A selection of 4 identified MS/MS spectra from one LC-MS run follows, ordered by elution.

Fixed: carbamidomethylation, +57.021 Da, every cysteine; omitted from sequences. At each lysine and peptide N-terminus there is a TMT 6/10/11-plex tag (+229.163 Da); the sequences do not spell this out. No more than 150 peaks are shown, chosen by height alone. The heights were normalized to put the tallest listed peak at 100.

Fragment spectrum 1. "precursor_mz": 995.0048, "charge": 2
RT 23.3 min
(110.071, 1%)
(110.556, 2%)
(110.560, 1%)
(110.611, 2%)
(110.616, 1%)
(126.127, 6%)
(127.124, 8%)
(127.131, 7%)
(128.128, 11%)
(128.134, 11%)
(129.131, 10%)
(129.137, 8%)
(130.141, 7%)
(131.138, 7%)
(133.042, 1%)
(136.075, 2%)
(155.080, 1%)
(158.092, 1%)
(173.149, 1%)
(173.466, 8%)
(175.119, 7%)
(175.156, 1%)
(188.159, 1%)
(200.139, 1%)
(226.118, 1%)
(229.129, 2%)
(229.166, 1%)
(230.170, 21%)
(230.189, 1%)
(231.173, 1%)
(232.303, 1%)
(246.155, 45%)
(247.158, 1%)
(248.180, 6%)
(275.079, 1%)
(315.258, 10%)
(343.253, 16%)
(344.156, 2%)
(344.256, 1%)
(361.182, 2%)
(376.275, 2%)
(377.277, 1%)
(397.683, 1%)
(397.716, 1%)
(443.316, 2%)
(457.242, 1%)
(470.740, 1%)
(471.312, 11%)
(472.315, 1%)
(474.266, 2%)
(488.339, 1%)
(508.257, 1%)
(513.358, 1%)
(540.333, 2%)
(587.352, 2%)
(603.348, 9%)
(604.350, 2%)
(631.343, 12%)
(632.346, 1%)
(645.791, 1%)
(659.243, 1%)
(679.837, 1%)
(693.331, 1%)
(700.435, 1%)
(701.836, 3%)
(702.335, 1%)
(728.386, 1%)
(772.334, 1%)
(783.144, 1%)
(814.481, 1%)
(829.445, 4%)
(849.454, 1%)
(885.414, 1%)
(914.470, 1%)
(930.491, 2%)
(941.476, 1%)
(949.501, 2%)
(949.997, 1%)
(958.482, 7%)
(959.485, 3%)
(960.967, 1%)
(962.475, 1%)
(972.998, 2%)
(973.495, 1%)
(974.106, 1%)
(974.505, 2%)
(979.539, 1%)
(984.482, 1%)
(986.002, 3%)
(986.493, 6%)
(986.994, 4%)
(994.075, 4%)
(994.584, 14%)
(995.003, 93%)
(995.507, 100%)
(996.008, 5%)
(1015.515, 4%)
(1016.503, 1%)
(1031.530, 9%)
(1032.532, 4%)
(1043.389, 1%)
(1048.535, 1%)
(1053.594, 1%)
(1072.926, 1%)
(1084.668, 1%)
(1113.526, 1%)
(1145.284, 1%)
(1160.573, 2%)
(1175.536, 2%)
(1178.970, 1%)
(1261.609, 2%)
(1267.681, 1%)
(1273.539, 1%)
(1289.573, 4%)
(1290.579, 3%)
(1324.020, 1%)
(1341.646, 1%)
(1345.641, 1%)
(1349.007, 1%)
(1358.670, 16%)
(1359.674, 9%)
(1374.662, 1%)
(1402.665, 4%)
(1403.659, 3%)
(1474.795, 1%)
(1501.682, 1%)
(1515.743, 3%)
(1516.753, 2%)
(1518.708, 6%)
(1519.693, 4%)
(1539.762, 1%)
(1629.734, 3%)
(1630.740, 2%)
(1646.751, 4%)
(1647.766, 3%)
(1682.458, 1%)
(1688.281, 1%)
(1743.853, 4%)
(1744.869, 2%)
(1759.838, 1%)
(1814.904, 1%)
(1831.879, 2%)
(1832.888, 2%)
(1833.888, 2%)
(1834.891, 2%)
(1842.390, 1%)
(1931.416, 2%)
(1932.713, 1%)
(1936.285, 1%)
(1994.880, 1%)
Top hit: IQCPTEGCNLIIDAR (confidence 99%)
Matched intensity: 82%
Backbone bonds with an ion: 14 of 14
Order not shown by the fragments: none
Marked peaks: precursor++ iso1 (995.507); precursor++ (995.003); y2 (246.155); whole tag (230.170); y12 (1358.670); b1 (343.253); b3 (631.343); reporter ion (128.134); b2 (471.312); reporter ion (128.128); reporter ion (129.131); a1 (315.258); y12 iso1 (1359.674); a3 (603.348); y9 (1031.530); reporter ion (129.137); reporter ion (127.124); b6 (958.482); y1 (175.119); reporter ion (127.131); reporter ion (131.138); reporter ion (130.141); precursor-NH3++ (986.493); reporter ion (126.127); y13 (1518.708); precursor++ iso2 (996.008); b9 (1289.573); y9 iso1 (1032.532); b13 (1743.853); precursor-NH3++ iso1 (986.994); y14 (1646.751); b5 (829.445); b10 (1402.665); b7 (1015.515); y14-NH3 (1629.734); b10 iso1 (1403.659); y14 iso1 (1647.766); b6 iso1 (959.485); precursor-H2O++ (986.002); b9 iso1 (1290.579); b11 (1515.743); y2-NH3 (229.129); y3 (361.182); a6 (930.491); y11 (1261.609); a3 iso1 (604.350); b13 iso1 (1744.869); y4 (474.266); b8 (1175.536); y3-NH3 (344.156); y8 (974.505); y14-NH3 iso1 (1630.740); b11 iso1 (1516.753); a2 (443.316); y5 (587.352); y10 (1160.573); y2 iso1 (247.158); b2 iso1 (472.315); y1-NH3 (158.092); b1 iso1 (344.256); b3 iso1 (632.346); y6 (700.435); whole tag iso1 (231.173); b4 (728.386); y7 (814.481); y12++ (679.837); b14 (1814.904); immonium C(cam) (133.042); y4-NH3 (457.242); a10 (1374.662); y13-NH3 (1501.682); CN internal (275.079); PTEGCN internal (659.243); y12-NH3 (1341.646)

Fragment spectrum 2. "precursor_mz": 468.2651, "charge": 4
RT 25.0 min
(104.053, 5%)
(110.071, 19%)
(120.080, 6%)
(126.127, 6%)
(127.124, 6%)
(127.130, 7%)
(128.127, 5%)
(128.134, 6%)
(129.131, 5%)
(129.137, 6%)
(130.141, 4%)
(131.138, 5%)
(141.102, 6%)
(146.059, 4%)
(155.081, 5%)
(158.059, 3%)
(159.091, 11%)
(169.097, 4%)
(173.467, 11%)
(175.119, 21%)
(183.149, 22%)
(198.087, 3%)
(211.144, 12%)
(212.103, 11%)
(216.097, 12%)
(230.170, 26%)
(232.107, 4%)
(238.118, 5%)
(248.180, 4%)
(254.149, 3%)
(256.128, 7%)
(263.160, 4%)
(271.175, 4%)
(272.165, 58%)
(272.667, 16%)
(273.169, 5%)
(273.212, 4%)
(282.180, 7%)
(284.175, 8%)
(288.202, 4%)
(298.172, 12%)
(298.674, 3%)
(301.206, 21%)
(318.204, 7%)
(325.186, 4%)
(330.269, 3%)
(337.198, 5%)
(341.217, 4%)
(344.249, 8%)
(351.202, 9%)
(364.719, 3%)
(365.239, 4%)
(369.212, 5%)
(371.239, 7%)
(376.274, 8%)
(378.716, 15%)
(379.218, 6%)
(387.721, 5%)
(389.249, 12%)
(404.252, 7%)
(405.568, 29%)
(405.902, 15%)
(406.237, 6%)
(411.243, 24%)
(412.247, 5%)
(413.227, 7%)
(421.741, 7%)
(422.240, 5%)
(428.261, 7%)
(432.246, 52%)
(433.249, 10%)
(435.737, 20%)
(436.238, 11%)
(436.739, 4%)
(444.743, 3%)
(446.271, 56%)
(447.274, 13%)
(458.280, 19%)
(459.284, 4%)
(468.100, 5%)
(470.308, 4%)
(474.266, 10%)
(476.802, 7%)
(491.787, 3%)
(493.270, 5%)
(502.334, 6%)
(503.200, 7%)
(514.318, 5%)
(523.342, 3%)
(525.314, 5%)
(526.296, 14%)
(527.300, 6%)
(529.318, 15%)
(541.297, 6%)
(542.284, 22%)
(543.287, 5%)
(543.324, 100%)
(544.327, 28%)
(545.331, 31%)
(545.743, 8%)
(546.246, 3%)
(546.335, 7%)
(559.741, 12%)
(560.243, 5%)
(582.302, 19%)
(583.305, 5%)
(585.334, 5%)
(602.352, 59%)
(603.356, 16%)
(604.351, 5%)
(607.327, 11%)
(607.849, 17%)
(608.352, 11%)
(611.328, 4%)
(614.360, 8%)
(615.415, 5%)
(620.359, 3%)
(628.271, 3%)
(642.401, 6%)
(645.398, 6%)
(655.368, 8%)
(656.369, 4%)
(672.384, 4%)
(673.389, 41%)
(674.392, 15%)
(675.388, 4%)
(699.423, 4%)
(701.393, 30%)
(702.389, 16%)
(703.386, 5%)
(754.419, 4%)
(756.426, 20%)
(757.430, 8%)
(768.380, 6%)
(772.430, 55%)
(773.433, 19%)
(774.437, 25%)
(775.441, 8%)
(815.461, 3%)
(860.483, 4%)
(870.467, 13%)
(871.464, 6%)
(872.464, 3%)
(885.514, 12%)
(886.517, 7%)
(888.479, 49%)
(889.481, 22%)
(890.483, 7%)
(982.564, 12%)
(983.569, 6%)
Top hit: AMLGATNPLASAPGTIR (confidence 99%)
Matched intensity: 66%
Backbone bonds with an ion: 16 of 16
Order not shown by the fragments: none
Marked peaks: y5 (543.324); b4 (602.352); y5++ (272.165); y4 (446.271); y8 (772.430); b2 (432.246); b7 (888.479); b5 (673.389); b3 (545.331); y7 (701.393); y5 iso1 (544.327); whole tag (230.170); b6 (774.437); PL-CO internal (183.149); b7 iso1 (889.481); b1 (301.206); y1 (175.119); b6-H2O (756.426); y8 iso1 (773.433); b4 iso1 (603.356); y5++ iso1 (272.667); b5 iso1 (674.392); y5-NH3 (526.296); y4 iso1 (447.274); b7-H2O (870.467); y3 (389.249); y9 (885.514); TN internal (216.097); PL internal (211.144); y10 (982.564); NP internal (212.103); b2 iso1 (433.249); y7++ (351.202); y6 (614.360); b6-H2O iso1 (757.430); b6 iso1 (775.441); PLA internal (282.180); b7 iso2 (890.483); SAP internal (256.128); y4-H2O (428.261); b3 iso1 (546.335); a2 (404.252); reporter ion (127.130); y3-H2O (371.239); y9 iso1 (886.517); reporter ion (129.137); y10 iso1 (983.569); a5 (645.398); y5-NH3 iso1 (527.300); reporter ion (127.124); reporter ion (128.134); b7-H2O iso1 (871.464); AP-CO internal (141.102); reporter ion (126.127); reporter ion (129.131); reporter ion (128.127); y5-H2O (525.314); immonium M (104.053); PLAS internal (369.212); PG internal (155.081); SAP-H2O internal (238.118); reporter ion (131.138); y5++ iso2 (273.169); NPL internal (325.186); y2-NH3 (271.175); y5-H2O++ (263.160); reporter ion (130.141); y8-H2O (754.419); AP internal (169.097); a1 (273.212); a7 (860.483); y2 (288.202); TN-H2O internal (198.087); b7-H2O iso2 (872.464); y10++ (491.787)

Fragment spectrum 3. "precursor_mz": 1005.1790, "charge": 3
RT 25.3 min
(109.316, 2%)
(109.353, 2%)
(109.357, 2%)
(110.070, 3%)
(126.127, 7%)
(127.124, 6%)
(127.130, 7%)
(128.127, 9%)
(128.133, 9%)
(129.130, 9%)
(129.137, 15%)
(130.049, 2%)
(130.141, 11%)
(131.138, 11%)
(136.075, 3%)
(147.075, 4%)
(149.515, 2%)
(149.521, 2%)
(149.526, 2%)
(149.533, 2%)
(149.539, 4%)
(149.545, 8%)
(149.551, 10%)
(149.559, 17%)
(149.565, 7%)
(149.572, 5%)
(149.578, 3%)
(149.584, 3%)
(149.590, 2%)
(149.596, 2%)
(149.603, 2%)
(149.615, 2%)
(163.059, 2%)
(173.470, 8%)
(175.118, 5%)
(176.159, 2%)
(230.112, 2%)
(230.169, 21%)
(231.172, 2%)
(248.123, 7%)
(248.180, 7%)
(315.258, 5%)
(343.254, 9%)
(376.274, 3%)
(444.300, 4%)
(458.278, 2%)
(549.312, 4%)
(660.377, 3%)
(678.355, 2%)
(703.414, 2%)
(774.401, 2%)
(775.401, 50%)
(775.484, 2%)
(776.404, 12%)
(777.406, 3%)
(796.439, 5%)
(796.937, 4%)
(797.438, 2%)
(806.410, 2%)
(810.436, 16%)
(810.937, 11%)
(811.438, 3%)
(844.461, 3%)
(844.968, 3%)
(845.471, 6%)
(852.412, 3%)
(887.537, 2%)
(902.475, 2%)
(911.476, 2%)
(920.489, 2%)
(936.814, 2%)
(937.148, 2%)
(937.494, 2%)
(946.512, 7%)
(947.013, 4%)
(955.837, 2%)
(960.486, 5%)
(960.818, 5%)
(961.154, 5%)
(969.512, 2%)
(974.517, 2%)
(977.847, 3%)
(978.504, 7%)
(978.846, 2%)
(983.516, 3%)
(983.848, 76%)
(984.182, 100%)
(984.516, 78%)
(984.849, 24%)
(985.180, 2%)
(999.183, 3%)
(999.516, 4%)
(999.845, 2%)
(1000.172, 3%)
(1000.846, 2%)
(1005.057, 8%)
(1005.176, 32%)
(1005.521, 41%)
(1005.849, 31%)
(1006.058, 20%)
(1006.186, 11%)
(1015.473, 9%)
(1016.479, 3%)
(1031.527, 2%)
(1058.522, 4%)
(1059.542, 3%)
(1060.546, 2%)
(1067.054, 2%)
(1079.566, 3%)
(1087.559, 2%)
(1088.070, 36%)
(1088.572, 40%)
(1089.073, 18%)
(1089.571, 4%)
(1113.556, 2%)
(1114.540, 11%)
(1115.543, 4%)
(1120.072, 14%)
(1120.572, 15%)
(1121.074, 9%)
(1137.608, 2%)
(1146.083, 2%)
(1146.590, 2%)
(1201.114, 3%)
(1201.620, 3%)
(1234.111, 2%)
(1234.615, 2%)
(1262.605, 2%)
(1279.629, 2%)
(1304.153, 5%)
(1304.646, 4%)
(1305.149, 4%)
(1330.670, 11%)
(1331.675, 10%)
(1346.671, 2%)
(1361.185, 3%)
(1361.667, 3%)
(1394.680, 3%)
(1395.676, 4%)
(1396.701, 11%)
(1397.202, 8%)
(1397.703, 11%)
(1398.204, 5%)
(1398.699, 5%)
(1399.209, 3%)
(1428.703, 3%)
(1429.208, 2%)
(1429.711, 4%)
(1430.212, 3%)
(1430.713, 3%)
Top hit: ITSEDPGEGFKPSSGM(+15.99)LQELNFR (confidence 99%)
Matched intensity: 64%
Backbone bonds with an ion: 14 of 22
Order not shown by the fragments: S3-E4, P6-E8, G9-F10, P12-S13, S14-G15, M16-L17, L20-N21
Marked peaks: precursor-CH4SO+++ iso1 (984.182); precursor-CH4SO+++ iso2 (984.516); precursor-CH4SO+++ (983.848); b5 (775.401); y18-CH4SO++ iso1 (1088.572); y18-CH4SO++ (1088.070); precursor+++ (1005.176); precursor-CH4SO+++ iso3 (984.849); whole tag (230.169); y18-CH4SO++ iso2 (1089.073); b11++ (810.436); reporter ion (129.137); y18++ iso1 (1120.572); y18++ (1120.072); b5 iso1 (776.404); reporter ion (130.141); reporter ion (131.138); y12-CH4SO (1330.670); b11++ iso1 (810.937); y12-CH4SO iso1 (1331.675); reporter ion (129.130); reporter ion (128.127); b1 (343.254); reporter ion (128.133); y18++ iso2 (1121.074); reporter ion (127.130); y15-CH4SO++ (946.512); y15++ (978.504); reporter ion (126.127); PGEGFK internal (845.471); reporter ion (127.124); a1 (315.258); y1 (175.118); y18-CH4SO++ iso3 (1089.571); y12 iso1 (1395.676); y15-CH4SO++ iso1 (947.013); precursor-H2O+++ iso1 (999.516); b8 (1058.522); b2 (444.300); y4 (549.312); b11++ iso2 (811.438); y12 (1394.680); precursor-H2O+++ iso3 (1000.172); b4 (660.377); b5 iso2 (777.406); precursor-H2O+++ (999.183); precursor-H2O+++ iso2 (999.845); whole tag iso1 (231.172); b15++ (974.517); y6 (806.410); a10 (1234.615); b7-H2O (911.476); b13++ (902.475); b14-NH3++ (937.494); b10 (1262.605); y15-H2O++ (969.512); y10-CH4SO (1146.590); y5 (678.355); b21++ (1346.671)

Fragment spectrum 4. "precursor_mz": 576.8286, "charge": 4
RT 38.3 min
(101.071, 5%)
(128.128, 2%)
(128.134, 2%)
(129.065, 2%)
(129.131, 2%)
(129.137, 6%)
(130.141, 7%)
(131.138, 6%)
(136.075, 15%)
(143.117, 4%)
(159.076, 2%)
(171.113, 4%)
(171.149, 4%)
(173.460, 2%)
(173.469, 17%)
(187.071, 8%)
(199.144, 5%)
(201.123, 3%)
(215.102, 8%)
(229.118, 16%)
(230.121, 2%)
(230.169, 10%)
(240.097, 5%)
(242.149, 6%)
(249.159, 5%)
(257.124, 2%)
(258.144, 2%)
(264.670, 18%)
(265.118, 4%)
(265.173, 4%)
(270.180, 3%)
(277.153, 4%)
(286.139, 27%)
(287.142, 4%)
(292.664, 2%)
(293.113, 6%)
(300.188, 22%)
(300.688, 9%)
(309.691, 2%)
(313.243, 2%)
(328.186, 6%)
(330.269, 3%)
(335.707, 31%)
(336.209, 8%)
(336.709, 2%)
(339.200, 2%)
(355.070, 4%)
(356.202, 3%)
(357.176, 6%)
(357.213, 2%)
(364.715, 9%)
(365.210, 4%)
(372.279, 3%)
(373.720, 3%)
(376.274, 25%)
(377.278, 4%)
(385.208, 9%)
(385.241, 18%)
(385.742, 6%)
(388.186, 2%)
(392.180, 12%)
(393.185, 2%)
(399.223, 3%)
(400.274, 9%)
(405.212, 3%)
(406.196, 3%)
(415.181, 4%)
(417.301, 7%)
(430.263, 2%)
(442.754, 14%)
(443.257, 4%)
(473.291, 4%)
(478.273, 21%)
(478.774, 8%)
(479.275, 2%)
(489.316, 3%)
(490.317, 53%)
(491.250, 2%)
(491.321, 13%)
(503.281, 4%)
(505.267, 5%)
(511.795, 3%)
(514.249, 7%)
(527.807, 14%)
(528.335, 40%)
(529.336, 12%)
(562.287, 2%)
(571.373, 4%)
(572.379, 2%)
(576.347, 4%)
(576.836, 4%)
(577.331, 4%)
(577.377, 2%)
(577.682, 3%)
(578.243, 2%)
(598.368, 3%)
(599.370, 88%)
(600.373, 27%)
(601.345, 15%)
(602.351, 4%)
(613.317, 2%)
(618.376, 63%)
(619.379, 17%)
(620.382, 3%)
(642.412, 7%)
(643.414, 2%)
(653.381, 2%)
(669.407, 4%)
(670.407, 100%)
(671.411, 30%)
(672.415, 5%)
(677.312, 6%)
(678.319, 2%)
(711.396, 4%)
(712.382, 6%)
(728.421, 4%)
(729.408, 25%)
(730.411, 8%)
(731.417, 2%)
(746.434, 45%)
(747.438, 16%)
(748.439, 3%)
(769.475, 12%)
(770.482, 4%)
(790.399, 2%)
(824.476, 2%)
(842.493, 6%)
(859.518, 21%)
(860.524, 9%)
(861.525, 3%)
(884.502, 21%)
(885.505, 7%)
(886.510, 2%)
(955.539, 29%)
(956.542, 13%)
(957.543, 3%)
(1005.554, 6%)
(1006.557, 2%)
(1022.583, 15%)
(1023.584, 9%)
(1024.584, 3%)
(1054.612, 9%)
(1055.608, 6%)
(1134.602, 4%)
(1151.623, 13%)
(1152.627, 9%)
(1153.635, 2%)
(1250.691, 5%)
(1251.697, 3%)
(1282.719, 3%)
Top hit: GIQAAVDAVVEYLQQNK (confidence 99%)
Matched intensity: 78%
Backbone bonds with an ion: 15 of 16
Order not shown by the fragments: G1-I2
Marked peaks: b5 (670.407); b4 (599.370); y3 (618.376); y2 (490.317); y4 (746.434); b3 (528.335); b5 iso1 (671.411); b8 (955.539); AVD internal (286.139); b4 iso1 (600.373); y4-NH3 (729.408); y1 (376.274); y5 (859.518); b7 (884.502); y3 iso1 (619.379); y4 iso1 (747.438); VE internal (229.118); y6 (1022.583); y3-NH3 (601.345); immonium Y (136.075); b8 iso1 (956.542); y2 iso1 (491.321); y7 (1151.623); VEY internal (392.180); b3 iso1 (529.336); b6 (769.475); whole tag (230.169); y5 iso1 (860.524); b9 (1054.612); y6 iso1 (1023.584); y7 iso1 (1152.627); b2 (400.274); VDAV internal (385.208); VD internal (215.102); DA internal (187.071); y4-NH3 iso1 (730.411); a5 (642.412); b7 iso1 (885.505); reporter ion (130.141); EY internal (293.113); reporter ion (129.137); b9 iso1 (1055.608); y6-NH3 (1005.554); AAVD internal (357.176); y5-NH3 (842.493); VVE internal (328.186); IQ internal (242.149); reporter ion (131.138); VV internal (199.144); b5 iso2 (672.415); immonium Q (101.071); VEYL internal (505.267); y8 (1250.691); YL-CO internal (249.159); EY-CO internal (265.118); a4 (571.373); VV-CO internal (171.149); AV internal (171.113); y2-NH3 (473.291); b6 iso1 (770.482); y4-NH3++ (365.210); YL internal (277.153); y1 iso1 (377.278); y3-NH3 iso1 (602.351); AVD internal iso1 (287.142); AV-CO internal (143.117); y4-H2O (728.421); y6-NH3++ (503.281); y7-NH3 (1134.602); y6++ (511.795); y5 iso2 (861.525); b11 (1282.719); y4++ (373.720); y8 iso1 (1251.697); AVVE internal (399.223); b8 iso2 (957.543); YLQ internal (405.212); y6 iso2 (1024.584); y3 iso2 (620.382); y4 iso2 (748.439); a2 (372.279); EYL internal (406.196); VE-CO internal (201.123); AVV internal (270.180); reporter ion (128.128); y4-NH3 iso2 (731.417); VE internal iso1 (230.121); y3++ (309.691); reporter ion (128.134); a4 iso1 (572.379); y6-NH3 iso1 (1006.557); reporter ion (129.131); b5-NH3 (653.381); y7 iso2 (1153.635); a5 iso1 (643.414); EYL-H2O internal (388.186); DA-CO internal (159.076); VEY internal iso1 (393.185); VVEY internal (491.250); QQ internal (257.124); y5++ (430.263); b7 iso2 (886.510)

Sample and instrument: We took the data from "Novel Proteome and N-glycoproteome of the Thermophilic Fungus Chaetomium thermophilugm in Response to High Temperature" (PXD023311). The material is from Thermochaetoides thermophila. Sample details: strain: CGMCC 3.17990; material: mycelium; medium: CCM medium; time: 3 days growth; temperature: 30, 50 and 55 °C mixed in one TMT set; fraction: 18. Digestion protease: trypsin. The fragmentation method was HCD, and the measurements were made on Q Exactive Plus.